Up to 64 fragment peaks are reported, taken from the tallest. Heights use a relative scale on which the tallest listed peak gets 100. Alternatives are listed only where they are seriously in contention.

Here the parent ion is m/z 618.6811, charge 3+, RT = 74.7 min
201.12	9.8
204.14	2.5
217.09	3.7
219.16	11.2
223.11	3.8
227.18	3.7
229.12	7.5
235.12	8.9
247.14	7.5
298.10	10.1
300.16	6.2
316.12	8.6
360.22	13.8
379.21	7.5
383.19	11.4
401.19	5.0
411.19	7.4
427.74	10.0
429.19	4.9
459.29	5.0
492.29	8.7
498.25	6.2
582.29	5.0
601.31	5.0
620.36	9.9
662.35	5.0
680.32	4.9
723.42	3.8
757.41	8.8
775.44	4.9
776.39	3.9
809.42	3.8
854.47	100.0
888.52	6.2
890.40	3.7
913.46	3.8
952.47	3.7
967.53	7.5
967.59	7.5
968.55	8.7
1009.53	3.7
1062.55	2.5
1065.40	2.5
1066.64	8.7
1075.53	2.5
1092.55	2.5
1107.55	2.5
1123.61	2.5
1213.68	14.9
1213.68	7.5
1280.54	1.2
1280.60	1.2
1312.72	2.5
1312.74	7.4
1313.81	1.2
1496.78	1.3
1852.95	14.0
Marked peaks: y4 = 492.29 | y5 +Q = 620.36 | y6 +H = 757.41 | y6 2+ = 379.21 | y7 +P = 854.47 | y7 2+ = 427.74 | y10 +FVI = 1213.68 | y11 +V = 1312.74 | b3 +EAD = 316.12 | b4 +I = 429.19 | b3-H2O = 298.10 | b4-H2O = 411.19 | internal DI = 229.12 | internal VF = 247.14 | internal ADI = 300.16
Candidate sequences:
#1 EADILVFVIPHQFIGR, probability 99%
Mods: none; Elemental formula: C88H136N22O22; Monoisotopic mass: 1853.0200 Da; Bond coverage: 8 of 15; Precursor neutral mass: 1853.021 Da

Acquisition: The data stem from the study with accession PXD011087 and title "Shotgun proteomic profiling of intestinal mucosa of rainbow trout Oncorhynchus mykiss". Derived from Oncorhynchus mykiss. The sample: material: posterior intestinal mucosa; treatment: mock exposure (sterile tryptic soya broth); time: 3 days post exposure; extract: FASP tryptic digest. Protease: trypsin. Source instrument: TripleTOF 5600.